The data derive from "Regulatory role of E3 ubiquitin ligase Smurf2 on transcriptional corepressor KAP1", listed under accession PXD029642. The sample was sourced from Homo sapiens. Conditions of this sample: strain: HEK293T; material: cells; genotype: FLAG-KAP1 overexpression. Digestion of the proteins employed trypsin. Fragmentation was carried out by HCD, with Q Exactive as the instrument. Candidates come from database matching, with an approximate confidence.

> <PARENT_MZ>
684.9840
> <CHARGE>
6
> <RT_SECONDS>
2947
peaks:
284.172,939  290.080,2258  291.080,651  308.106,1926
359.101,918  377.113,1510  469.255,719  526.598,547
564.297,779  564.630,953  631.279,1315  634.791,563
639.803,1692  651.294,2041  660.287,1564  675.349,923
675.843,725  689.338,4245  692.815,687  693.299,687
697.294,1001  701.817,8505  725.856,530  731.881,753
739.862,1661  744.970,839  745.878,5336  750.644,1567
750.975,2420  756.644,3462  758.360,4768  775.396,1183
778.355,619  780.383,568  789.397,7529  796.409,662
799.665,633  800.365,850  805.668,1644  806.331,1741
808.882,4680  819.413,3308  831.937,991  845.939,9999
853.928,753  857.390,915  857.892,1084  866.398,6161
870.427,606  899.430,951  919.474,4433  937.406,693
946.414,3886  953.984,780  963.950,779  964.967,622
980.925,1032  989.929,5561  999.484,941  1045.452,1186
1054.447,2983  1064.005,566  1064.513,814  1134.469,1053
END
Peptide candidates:
* TVYC[Carbamidomethyl]NVHKHEPLVLFC[Carbamidomethyl]ESC[Carbamidomethyl]DTLTC[Carbamidomethyl]RDC[Carbamidomethyl]QLNAHK: secure, 99%
Modified residues: carbamidomethylation on C4, carbamidomethylation on C16, carbamidomethylation on C19, carbamidomethylation on C24 and carbamidomethylation on C27
Chemical formula: C172H270N52O55S5
Explained intensity: 73%
Bond coverage: 16 of 32
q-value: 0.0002
Protein's organism: Homo sapiens
Residues whose order the peaks leave open: T1-E10, P11-L12, C24-D26, C27-L29, N30-A31, H32-K33
Ion assignments: 284.172 is y2; 290.080 is int C[Carbamidomethyl]E; 308.106 is int FC[Carbamidomethyl]; 359.101 is int C[Carbamidomethyl]ES-H2O; 377.113 is int C[Carbamidomethyl]ES; 469.255 is y4; 526.598 is b13+++; 564.297 is b14+++; 564.630 is b14+++ isotope; 631.279 is y15+++; 634.791 is b10++; 651.294 is y10++; 660.287 is y16+++; 692.815 is y11-H2O++; 693.299 is y11-NH3++; 701.817 is y11++; 739.862 is b12++; 756.644 is y18+++; 758.360 is y12++; 780.383 is b13-H2O++; 789.397 is b13++; 800.365 is y13-NH3++; 805.668 is y19+++; 808.882 is y13++; 845.939 is b14++; 857.390 is y14-H2O++; 857.892 is y14-NH3++; 866.398 is y14++; 870.427 is y7; 919.474 is b15++; 937.406 is y15-H2O++; 946.414 is y15++; 980.925 is y16-H2O++; 989.929 is y16++; 999.484 is b16++; 1045.452 is y17-H2O++; 1054.447 is y17++; 1064.005 is b17++; 1064.513 is b17++ isotope; 1134.469 is y18++